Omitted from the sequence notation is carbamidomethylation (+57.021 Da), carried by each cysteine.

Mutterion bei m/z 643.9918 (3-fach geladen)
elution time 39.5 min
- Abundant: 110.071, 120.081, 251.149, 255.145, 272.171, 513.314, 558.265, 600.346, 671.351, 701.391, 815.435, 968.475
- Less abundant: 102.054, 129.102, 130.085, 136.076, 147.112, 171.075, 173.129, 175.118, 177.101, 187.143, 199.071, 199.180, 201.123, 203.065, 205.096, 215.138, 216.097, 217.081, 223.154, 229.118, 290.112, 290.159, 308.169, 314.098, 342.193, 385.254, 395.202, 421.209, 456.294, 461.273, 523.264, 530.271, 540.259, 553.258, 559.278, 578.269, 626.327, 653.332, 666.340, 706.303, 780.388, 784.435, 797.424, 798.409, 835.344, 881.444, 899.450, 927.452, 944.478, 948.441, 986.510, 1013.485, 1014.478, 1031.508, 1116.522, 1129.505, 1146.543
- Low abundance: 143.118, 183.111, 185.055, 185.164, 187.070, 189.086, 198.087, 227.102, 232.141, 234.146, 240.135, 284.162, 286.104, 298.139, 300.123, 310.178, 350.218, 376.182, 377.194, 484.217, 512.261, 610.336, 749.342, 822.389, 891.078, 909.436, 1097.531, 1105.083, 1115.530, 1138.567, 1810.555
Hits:
#1 HLGSYLLDSENTSGALPR - very high
PTMs: none | Intensity explained: 71% | Bonds covered: 16 of 17 | Precursor neutral mass: 1928.954 Da
Assigned peaks:
immonium E	102.054
immonium H	110.071
immonium Y	136.076
int TS-H2O	171.075
y1	175.118
int DS-H2O	185.055
int TS	189.086
int NT-H2O	198.087
int SE-H2O	199.071
int LD-CO	201.123
int DS	203.065
int NT	216.097
int SE	217.081
a2	223.154
int LD	229.118
b2	251.149
y2-NH3	255.145
y2	272.171
b3-H2O	290.159
b3	308.169
y7-H2O 2+	342.193
b4-H2O	377.194
y3	385.254
b4	395.202
int LGSY	421.209
y4	456.294
y5	513.314
a5	530.271
b5-H2O	540.259
b5	558.265
y6	600.346
b6-H2O	653.332
b6	671.351
y7	701.391
b7	784.435
y8-H2O	797.424
y8-NH3	798.409
y8	815.435
b8-H2O	881.444
b8	899.450
y9-NH3	927.452
y9	944.478
b9-H2O	968.475
y10-H2O	1013.485
y10-NH3	1014.478
y10	1031.508
b10-H2O	1097.531
b10	1115.530
y11-NH3	1129.505
y11	1146.543

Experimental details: The sample: run type: standard. Fragmentation type: HCD. The peptides are synthetic standards.